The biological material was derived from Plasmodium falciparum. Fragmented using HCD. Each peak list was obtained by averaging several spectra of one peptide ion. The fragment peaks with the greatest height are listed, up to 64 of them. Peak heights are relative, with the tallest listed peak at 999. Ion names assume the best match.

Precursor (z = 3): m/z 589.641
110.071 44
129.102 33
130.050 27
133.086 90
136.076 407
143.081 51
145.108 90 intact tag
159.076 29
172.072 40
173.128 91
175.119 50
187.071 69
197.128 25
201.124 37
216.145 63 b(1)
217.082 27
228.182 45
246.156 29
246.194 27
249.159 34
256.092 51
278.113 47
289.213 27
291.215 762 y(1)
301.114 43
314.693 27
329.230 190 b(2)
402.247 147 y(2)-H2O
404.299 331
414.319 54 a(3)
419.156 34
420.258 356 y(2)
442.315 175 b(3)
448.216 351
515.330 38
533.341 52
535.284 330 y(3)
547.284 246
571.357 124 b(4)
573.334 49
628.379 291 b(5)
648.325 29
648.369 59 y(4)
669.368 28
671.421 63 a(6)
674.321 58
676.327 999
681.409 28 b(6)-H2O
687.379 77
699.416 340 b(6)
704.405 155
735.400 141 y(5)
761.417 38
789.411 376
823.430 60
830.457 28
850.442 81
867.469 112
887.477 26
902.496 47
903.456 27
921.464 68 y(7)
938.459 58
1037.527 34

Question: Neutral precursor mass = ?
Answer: Multiplying (m/z − 1.00728) by 3 gives a neutral mass of 1765.901 Da.

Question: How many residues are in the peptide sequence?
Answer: 14 amino acid residues.

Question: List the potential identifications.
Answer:
- [+144.1021]-ALIEGAM[+15.9949]GESIDEK[+144.1021] [very high, 99%]

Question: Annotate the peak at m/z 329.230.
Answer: The ion b(2) gives the peak at m/z 329.230; it corresponds to the first 2 residues (AL), charge 1+.

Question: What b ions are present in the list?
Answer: b1, b2, b3, b4, b5 and b6.